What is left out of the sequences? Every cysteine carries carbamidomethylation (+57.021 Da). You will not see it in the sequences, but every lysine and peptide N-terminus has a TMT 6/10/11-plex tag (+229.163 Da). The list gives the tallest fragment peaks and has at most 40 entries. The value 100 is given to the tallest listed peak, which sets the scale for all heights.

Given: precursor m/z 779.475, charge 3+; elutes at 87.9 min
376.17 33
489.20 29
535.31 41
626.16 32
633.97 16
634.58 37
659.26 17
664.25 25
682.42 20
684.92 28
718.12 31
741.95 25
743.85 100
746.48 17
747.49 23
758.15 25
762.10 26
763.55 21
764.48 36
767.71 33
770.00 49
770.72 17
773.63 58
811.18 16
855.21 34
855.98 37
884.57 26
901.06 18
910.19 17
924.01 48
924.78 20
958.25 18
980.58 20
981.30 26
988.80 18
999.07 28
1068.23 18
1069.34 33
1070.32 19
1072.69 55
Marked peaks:
mz,ion
376.17,y1
489.20,y2
535.31,b9(2+)
626.16,y3
634.58,y9(2+)
684.92,y10(2+) or b5
741.95,b6 or y11(2+)
763.55,b13(2+)
773.63,p-H2O(3+)
811.18,y5
855.21,b7
855.98,b15(2+)
910.19,y15(2+)
958.25,y6
981.30,b17(2+)
1069.34,b9
1070.32,b9 M+1
Possible peptides:
- VSTPAGLITPIVFNAHIK (very high, 99%)
Molecular formula: C104[13C]8H184N24[15N]2O27
Calculated mass: 2335.4033 Da
Bonds covered: 8 of 17
Organism: Mus musculus

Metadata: The specimen is from Mus musculus. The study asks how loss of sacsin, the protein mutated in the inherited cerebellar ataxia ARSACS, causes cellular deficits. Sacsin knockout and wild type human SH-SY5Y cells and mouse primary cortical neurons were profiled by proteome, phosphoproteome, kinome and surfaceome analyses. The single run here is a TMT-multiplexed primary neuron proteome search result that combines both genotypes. Cleaved with trypsin. Frag. method: CID. Low-resolution MS/MS; allow 0.5 m/z on fragment masses.